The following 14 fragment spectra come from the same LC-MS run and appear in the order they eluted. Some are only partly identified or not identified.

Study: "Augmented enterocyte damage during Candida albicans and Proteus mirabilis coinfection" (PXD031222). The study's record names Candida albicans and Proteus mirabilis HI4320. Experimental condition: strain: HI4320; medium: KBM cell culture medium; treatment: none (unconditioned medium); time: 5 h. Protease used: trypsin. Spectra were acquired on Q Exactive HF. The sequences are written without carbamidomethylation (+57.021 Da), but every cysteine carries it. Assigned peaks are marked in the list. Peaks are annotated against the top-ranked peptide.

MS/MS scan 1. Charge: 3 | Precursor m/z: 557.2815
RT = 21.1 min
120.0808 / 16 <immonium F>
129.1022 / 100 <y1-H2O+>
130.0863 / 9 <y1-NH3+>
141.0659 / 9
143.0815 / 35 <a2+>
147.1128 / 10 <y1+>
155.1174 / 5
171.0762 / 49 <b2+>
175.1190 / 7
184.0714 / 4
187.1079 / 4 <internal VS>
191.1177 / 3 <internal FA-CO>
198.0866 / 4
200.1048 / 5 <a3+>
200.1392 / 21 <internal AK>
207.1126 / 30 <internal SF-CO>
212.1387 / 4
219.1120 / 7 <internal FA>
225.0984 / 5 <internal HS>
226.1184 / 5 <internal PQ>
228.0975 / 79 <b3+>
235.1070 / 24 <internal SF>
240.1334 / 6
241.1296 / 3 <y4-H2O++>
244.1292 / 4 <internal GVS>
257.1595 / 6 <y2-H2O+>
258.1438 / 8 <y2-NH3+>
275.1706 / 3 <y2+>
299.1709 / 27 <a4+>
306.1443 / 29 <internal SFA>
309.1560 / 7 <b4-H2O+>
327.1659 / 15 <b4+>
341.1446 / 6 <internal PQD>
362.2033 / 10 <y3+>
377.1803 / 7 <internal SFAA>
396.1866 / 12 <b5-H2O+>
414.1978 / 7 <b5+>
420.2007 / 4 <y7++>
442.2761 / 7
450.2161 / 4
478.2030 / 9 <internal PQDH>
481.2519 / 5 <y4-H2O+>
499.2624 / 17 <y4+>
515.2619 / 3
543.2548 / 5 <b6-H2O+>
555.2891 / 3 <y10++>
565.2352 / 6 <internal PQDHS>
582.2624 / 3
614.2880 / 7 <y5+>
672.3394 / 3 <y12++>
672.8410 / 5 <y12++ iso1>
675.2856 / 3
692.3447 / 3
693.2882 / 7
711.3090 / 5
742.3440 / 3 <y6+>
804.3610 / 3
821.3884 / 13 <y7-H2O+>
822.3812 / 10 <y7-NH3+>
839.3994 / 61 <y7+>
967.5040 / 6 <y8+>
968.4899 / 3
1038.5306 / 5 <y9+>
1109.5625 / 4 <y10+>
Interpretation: [Delta:H(2)C(2)]-SGGVSFAAKPQDHSQK - probable, 85% / something unlisted - outside chance, 15%
Modifications: an acetaldehyde adduct on the N-terminus
Theoretical neutral mass: 1668.8220 Da
Precursor neutral mass: 1668.823 Da

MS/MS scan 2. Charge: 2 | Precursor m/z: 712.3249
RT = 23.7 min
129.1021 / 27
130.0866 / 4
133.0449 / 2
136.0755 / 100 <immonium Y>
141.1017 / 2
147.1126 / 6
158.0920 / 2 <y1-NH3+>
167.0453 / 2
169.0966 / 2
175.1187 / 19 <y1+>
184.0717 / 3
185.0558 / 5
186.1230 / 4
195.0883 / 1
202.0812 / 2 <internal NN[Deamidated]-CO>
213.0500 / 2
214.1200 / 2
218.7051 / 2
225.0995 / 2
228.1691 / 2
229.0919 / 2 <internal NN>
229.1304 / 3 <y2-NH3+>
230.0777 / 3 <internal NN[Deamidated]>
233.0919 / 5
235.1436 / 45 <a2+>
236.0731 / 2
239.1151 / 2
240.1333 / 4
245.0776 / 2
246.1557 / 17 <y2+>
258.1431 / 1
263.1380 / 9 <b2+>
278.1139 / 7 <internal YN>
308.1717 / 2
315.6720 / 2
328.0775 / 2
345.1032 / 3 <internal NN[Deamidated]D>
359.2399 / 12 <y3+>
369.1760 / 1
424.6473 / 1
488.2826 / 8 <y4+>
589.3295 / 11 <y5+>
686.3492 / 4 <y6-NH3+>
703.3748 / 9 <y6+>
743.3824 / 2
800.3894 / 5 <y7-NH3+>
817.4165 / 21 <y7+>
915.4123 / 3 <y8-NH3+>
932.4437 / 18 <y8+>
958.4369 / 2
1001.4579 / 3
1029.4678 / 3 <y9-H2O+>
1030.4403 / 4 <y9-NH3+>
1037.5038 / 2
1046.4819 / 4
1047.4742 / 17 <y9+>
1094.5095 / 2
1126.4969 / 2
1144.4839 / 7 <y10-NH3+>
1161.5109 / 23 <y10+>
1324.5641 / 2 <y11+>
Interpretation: VYNN[Deamidated]DNNTEIAR - probable, 95%
Modifications: deamidation on N4
Theoretical neutral mass: 1422.6375 Da
Precursor neutral mass: 1422.635 Da

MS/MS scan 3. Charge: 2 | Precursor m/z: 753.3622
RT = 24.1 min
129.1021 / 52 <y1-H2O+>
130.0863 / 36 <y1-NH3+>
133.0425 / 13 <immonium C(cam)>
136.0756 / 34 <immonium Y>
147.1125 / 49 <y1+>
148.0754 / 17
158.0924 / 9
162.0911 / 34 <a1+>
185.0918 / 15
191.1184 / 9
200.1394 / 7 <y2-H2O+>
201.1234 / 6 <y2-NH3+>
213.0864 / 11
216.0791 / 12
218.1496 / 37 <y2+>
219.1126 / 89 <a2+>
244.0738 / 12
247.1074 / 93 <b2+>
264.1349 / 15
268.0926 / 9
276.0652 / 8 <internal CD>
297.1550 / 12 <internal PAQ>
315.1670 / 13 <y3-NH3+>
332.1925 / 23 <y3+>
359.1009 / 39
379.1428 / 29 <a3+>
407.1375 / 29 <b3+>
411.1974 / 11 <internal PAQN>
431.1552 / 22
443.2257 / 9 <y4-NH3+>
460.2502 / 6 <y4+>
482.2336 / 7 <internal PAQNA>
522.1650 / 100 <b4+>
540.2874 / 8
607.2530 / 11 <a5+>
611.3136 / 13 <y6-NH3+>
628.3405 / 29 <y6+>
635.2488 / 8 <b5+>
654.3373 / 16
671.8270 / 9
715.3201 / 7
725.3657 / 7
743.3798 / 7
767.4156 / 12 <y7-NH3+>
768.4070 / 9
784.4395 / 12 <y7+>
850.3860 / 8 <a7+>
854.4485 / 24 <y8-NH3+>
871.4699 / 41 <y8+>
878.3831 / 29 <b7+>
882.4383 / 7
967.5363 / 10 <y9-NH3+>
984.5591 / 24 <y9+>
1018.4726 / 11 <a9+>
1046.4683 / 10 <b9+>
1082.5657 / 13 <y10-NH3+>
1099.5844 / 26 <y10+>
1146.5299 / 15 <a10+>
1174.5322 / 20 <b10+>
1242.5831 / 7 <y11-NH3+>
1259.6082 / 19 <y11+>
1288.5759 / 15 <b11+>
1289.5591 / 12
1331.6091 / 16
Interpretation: [Delta:H(2)C(2)]-YGCDISRPAQNAK - probable, 85% / something unlisted - outside chance, 15%
Modifications: an acetaldehyde adduct on the N-terminus
Theoretical neutral mass: 1504.7093 Da
Precursor neutral mass: 1504.710 Da

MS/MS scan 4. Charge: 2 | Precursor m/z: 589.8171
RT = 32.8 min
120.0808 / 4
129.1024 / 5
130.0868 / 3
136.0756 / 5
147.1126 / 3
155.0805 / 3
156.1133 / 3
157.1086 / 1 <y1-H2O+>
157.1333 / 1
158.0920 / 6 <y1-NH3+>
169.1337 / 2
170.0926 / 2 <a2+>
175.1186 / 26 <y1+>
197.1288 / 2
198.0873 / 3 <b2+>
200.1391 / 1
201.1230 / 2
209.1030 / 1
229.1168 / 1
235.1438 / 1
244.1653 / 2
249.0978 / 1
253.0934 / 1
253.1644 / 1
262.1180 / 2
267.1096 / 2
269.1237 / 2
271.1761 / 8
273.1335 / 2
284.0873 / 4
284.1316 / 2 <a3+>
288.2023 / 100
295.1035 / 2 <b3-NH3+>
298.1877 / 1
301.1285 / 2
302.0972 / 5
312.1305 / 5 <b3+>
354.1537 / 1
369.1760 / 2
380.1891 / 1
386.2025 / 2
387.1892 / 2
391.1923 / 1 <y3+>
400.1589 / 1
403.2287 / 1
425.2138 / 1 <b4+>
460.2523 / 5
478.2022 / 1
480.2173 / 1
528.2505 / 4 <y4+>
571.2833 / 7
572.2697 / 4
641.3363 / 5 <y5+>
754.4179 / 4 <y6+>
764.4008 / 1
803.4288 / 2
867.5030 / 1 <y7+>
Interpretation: [Delta:H(2)C(2)]-NGNIILHTDR - probable, 85% / something unlisted - outside chance, 15%
Modifications: an acetaldehyde adduct on the N-terminus
Theoretical neutral mass: 1177.6204 Da
Precursor neutral mass: 1177.620 Da

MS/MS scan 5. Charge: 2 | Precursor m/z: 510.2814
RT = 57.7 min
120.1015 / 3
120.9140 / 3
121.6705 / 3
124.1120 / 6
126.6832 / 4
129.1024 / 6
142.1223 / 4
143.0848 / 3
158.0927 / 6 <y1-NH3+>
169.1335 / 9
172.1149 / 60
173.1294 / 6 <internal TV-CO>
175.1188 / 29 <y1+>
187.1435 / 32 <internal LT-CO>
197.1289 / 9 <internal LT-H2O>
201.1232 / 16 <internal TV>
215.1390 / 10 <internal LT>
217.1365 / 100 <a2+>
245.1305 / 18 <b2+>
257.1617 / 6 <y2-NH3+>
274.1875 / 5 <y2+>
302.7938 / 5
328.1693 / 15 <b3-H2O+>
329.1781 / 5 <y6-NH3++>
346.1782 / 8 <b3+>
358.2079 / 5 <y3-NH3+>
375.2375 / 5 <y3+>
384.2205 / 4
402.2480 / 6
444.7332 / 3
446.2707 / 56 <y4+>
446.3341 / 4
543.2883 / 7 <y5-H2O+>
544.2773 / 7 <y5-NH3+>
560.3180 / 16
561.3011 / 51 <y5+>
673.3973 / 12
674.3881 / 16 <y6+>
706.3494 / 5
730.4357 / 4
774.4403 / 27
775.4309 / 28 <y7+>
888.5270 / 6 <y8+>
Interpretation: MLTIN[Deamidated]ATVR - secure, 98%
Modifications: deamidation on N5
Theoretical neutral mass: 1018.5481 Da
Precursor neutral mass: 1018.548 Da

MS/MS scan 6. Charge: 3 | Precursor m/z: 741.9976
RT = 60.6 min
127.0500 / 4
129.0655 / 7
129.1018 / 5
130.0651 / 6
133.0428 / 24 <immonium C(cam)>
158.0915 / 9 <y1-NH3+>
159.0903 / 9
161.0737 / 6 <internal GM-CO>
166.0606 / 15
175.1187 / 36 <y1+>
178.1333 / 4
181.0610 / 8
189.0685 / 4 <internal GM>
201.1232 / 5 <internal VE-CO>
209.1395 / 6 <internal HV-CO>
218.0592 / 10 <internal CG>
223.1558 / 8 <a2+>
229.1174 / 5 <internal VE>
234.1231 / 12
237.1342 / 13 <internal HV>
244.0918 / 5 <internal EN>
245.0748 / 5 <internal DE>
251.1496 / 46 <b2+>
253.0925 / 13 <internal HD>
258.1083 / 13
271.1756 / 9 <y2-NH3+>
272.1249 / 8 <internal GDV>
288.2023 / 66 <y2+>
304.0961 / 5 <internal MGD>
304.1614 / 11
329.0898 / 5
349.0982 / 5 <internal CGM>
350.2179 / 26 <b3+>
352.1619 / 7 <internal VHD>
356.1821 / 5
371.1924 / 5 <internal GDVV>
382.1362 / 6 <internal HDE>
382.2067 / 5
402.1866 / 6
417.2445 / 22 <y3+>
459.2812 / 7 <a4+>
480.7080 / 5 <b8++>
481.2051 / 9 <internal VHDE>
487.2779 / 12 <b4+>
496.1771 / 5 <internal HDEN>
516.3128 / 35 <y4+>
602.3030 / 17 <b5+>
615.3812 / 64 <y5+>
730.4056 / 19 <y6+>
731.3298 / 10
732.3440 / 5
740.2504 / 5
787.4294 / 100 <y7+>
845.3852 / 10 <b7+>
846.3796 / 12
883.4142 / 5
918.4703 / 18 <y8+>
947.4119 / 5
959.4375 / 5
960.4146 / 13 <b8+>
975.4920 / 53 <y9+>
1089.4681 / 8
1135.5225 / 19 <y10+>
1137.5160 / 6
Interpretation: LHVHDENN[Deamidated]ECGMGDVVEIR - favoured, 70% / LHVHDEN[Deamidated]NECGMGDVVEIR - outside chance, 25%
The site of the modification is ambiguous.
Precursor neutral mass: 2222.971 Da

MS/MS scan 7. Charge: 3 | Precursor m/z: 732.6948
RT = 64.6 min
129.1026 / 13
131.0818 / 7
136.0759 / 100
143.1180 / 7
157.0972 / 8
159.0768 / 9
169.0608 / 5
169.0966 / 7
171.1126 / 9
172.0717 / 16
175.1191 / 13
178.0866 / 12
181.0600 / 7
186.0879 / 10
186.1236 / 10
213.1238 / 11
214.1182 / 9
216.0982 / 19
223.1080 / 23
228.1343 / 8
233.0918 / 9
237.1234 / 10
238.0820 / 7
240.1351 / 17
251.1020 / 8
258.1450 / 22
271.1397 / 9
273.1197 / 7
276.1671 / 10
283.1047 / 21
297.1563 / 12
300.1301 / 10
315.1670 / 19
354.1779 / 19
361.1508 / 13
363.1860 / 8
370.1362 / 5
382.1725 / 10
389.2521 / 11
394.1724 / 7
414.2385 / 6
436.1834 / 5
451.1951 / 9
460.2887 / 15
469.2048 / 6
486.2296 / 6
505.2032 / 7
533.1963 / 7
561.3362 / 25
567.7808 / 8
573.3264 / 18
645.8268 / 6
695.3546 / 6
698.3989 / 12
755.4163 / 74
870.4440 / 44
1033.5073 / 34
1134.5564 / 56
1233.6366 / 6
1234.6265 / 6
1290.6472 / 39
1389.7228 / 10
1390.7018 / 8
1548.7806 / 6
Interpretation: no peptide assigned
Precursor neutral mass: 2195.063 Da

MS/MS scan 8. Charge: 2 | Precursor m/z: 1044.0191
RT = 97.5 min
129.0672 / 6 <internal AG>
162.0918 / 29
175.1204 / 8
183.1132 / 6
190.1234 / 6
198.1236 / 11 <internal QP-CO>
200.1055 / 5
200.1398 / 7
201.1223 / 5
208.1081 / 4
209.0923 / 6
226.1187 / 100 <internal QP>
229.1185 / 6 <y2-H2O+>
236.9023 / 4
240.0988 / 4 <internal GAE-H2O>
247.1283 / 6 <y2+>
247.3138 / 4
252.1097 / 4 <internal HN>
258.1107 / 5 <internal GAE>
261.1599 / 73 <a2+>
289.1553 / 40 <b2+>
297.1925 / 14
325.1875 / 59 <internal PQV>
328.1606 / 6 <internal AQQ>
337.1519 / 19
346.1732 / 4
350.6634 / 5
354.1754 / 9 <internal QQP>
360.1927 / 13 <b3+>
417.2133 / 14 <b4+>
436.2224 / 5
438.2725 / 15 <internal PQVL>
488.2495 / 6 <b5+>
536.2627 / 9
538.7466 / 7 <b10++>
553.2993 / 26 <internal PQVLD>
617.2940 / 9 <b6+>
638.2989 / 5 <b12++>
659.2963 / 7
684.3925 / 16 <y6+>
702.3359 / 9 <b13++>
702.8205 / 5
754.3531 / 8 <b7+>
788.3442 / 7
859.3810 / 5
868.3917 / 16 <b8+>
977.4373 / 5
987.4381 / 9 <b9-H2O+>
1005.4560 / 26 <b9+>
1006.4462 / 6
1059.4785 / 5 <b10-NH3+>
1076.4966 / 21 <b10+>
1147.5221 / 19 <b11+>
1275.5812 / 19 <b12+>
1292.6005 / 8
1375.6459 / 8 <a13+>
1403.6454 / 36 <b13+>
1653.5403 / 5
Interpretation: [Delta:H(2)C(2)]-VYAGAEHNHAAQQPQVLDI - probable, 90%
Modifications: an acetaldehyde adduct on the N-terminus
Theoretical neutral mass: 2086.0232 Da
Precursor neutral mass: 2086.024 Da

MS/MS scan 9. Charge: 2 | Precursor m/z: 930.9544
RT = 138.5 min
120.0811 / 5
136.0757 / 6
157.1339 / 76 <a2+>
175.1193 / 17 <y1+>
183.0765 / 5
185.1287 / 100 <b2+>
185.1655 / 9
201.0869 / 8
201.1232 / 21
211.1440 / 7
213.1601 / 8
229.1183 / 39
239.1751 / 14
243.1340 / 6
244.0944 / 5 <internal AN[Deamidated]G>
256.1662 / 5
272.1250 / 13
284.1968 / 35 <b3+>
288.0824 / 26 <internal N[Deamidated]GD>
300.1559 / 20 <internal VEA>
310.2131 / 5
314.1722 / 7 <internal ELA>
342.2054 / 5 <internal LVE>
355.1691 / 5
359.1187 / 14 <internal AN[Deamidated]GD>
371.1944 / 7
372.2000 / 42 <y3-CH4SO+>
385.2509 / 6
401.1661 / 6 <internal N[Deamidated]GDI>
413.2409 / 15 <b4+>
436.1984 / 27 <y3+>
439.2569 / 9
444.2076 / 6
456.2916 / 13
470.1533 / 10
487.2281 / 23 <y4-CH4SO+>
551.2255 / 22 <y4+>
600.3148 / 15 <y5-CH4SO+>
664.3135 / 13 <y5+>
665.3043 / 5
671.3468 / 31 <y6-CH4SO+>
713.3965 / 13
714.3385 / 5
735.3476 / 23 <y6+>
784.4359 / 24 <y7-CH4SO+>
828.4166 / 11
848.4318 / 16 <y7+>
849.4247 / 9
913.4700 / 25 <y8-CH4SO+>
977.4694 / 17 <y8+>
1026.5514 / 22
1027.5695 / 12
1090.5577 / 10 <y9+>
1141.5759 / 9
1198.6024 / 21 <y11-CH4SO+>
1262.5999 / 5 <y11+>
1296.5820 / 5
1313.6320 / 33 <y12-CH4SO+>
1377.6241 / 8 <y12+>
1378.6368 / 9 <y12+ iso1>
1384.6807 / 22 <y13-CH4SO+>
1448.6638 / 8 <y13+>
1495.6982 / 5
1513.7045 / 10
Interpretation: ALVEAN[Deamidated]GDIELAIDNM[Oxidation]R - outside chance, 25% / something unlisted - favoured, 75%
Precursor neutral mass: 1859.894 Da

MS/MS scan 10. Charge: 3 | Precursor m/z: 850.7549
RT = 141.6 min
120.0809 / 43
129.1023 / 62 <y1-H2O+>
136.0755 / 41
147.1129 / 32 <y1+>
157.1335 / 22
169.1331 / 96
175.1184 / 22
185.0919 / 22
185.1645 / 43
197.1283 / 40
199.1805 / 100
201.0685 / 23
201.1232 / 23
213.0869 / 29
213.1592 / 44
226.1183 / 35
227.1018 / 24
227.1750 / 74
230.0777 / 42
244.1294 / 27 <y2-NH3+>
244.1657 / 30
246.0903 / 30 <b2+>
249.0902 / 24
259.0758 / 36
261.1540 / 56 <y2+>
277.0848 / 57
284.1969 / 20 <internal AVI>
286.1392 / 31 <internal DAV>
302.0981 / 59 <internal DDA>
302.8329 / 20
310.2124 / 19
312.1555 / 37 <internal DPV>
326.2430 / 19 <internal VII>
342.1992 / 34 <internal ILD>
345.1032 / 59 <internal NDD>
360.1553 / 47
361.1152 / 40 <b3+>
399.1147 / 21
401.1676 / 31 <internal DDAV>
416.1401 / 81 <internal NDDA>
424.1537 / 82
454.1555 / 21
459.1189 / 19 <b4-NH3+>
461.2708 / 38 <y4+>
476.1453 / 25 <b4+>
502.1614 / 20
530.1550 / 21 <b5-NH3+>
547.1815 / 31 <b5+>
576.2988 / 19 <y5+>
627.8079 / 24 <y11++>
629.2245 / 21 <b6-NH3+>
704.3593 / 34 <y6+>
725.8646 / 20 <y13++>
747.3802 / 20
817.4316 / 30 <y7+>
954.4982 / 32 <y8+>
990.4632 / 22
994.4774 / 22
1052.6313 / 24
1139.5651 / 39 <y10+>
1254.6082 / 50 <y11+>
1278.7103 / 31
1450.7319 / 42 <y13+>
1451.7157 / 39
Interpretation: MNDDAVIILDPVN[Deamidated]GQHIQDSLNK - secure, 99%
Modifications: deamidation on N13
Theoretical neutral mass: 2549.2432 Da
Precursor neutral mass: 2549.243 Da

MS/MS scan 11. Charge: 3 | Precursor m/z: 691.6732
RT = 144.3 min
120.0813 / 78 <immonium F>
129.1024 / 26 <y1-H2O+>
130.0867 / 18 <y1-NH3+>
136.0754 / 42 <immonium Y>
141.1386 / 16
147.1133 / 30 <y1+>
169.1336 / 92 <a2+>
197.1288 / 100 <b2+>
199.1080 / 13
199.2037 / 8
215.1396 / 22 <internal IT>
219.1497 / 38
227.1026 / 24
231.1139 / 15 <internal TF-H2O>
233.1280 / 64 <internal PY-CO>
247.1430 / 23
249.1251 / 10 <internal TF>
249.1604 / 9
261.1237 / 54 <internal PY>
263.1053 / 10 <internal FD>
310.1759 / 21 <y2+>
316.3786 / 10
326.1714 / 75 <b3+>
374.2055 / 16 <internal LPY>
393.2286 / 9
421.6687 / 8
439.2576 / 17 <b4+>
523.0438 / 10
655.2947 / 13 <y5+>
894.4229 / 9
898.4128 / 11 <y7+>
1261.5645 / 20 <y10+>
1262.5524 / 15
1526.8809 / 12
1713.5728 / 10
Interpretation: [Delta:H(2)C(2)]-VAELPYITFDKDSEEYK - probable, 90%
Modifications: an acetaldehyde adduct on the N-terminus
Theoretical neutral mass: 2071.9990 Da
Precursor neutral mass: 2071.998 Da

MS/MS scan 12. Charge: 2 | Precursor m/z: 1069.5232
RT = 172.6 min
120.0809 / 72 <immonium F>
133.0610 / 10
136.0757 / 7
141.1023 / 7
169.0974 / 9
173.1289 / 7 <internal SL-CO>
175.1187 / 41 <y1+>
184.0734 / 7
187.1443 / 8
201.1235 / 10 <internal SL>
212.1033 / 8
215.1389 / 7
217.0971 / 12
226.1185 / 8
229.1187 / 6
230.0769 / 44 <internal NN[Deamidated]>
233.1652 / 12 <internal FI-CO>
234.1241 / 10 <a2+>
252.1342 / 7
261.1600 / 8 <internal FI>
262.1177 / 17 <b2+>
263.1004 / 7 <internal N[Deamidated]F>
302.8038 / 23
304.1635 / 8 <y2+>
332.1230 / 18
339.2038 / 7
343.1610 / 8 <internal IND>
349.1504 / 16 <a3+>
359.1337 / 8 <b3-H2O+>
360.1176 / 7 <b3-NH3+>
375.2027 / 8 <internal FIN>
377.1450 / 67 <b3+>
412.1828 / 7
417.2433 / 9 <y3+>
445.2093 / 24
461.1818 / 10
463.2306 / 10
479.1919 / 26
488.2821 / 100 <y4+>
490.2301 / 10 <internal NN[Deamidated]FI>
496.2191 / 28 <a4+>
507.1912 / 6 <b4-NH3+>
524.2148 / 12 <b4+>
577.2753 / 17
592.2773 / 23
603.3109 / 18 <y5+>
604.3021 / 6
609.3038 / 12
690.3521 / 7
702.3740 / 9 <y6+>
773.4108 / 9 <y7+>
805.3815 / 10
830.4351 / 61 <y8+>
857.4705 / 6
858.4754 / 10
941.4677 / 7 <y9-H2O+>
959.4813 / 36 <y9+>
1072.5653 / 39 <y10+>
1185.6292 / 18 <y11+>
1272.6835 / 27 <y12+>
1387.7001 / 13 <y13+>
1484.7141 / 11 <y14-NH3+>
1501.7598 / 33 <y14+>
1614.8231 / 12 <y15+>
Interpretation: FNN[Deamidated]FINDSLLEGAVDALER - uncertain, 50% / FN[Deamidated]NFINDSLLEGAVDALER - uncertain, 50%
The site of the modification is ambiguous.
Precursor neutral mass: 2137.032 Da

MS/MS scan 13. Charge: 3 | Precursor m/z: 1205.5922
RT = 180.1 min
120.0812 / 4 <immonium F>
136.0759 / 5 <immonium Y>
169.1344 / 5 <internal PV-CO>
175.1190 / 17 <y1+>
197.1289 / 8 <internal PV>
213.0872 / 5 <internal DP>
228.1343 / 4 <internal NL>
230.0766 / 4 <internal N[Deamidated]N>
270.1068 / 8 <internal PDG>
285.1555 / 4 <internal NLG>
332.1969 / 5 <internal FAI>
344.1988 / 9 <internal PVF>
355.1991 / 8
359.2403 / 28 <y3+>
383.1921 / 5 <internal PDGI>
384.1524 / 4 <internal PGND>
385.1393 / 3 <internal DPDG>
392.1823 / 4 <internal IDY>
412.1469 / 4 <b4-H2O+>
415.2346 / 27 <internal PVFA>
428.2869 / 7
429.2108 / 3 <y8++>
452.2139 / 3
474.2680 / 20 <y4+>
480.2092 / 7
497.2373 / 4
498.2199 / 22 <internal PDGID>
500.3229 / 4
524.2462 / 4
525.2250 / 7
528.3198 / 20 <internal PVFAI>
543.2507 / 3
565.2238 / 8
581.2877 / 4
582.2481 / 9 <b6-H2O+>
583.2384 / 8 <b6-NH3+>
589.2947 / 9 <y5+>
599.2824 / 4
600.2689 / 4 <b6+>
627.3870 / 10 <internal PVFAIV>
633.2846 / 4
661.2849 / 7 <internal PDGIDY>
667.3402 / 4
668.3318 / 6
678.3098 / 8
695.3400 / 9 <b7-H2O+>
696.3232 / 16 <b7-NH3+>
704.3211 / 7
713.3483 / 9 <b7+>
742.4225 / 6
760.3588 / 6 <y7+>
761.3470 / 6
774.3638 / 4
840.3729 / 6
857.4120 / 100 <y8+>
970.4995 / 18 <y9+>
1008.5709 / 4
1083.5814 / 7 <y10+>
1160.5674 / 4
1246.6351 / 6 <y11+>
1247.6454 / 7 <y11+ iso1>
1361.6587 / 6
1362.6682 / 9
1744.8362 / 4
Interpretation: EAN[Deamidated]NLGIPVFAIVDTNSDPDGIDYIIPGNDDAIR - uncertain, 45% / EANN[Deamidated]LGIPVFAIVDTNSDPDGIDYIIPGNDDAIR - uncertain, 40% / something unlisted - outside chance, 15%
The site of the modification is ambiguous.
Precursor neutral mass: 3613.755 Da

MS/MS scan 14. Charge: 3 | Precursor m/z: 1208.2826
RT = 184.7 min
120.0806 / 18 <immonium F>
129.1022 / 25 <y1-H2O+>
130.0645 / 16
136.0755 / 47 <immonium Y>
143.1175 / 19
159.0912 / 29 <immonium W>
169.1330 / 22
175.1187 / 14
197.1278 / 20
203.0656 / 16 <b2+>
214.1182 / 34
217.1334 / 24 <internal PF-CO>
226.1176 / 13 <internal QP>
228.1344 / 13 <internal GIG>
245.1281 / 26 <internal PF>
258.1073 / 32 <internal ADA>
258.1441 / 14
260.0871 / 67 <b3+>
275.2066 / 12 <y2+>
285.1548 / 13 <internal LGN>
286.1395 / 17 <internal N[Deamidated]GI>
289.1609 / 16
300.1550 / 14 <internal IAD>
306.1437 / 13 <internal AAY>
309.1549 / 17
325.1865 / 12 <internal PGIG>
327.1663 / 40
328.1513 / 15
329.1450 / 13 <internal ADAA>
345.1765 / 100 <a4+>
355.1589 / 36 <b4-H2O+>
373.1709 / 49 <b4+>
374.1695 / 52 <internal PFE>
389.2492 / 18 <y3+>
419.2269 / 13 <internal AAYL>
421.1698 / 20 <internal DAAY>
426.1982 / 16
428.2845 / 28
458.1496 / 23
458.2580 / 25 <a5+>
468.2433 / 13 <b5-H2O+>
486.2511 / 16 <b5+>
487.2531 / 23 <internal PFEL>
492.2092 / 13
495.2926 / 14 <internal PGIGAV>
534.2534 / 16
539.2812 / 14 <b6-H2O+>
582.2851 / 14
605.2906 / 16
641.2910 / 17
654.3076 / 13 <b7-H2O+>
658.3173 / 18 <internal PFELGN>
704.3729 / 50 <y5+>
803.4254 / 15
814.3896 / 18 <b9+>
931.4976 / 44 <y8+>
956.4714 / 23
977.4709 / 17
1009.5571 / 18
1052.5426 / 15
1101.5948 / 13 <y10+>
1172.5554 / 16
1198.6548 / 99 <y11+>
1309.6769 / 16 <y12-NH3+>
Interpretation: SN[Deamidated]GIIADAAYLYPFELGNWSLQPGIGAVWENKK - probable, 85% / something unlisted - outside chance, 15%
Modifications: deamidation on N2
Theoretical neutral mass: 3621.8144 Da
Precursor neutral mass: 3621.826 Da